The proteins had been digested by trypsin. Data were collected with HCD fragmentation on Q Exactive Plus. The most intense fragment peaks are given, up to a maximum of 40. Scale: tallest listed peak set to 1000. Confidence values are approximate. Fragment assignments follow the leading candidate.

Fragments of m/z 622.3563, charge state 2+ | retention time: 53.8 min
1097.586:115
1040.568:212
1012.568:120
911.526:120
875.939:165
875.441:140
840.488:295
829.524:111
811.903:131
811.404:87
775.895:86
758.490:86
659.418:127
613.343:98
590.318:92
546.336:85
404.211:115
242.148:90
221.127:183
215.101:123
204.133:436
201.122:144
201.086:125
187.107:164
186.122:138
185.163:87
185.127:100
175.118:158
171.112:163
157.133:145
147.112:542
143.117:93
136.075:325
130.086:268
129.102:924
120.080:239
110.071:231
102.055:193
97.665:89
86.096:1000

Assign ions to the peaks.
y1 +K at 147.11 | y5 at 546.34 | y6 +I at 659.42 | y7 +V at 758.49 | y8 +A at 829.52 | b2 +N[+0.9840]V at 215.10 | b11 at 1097.59 | y1-H2O at 129.10 | y1-NH3 at 130.09 | y10-NH3 at 1012.57 | a2 at 187.11 | p-H2O++ at 613.34 | immonium L/I at 86.10 | immonium E at 102.06

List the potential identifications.
N[+0.9840]VAEAVIAARTK - 0.98

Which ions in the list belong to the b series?
b2 and b11.